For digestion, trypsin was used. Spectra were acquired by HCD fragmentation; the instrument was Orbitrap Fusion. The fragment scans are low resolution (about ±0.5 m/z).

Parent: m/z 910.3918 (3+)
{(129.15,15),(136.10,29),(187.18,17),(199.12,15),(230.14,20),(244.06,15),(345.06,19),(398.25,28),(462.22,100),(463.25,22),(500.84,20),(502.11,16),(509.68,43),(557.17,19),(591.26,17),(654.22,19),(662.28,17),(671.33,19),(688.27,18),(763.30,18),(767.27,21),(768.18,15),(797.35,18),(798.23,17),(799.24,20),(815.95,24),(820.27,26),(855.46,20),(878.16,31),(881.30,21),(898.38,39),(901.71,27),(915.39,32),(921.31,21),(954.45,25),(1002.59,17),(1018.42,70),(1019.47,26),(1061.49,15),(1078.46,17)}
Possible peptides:
1. TGDNNWQVYTQDSSDPTGTAEPAM(ox)K (99%)
Modified residues: oxidation on M24; Chemical formula: C113H169N31O46S; Calculated monoisotopic mass: 2728.1559 Da; Mass error: -0.8 ppm; Share of listed intensity explained: 56%; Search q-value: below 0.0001; Precursor neutral mass: 2728.154 Da
Peak annotations:
* 462.22 = y4
* 591.26 = y5
* 662.28 = y6
* 763.30 = y7
* 820.27 = y8
* 921.31 = y9
* 1018.42 = y10
* 509.68 = y10++
* 654.22 = y13++
* 502.11 = b5
* 688.27 = b6
* 915.39 = b8
* 1078.46 = b9
* 898.38 = b8-NH3
* 799.24 = b7-NH3 or b14++
* 136.10 = Imm-Y
* 463.25 = y4 13C
* 1019.47 = y10 13C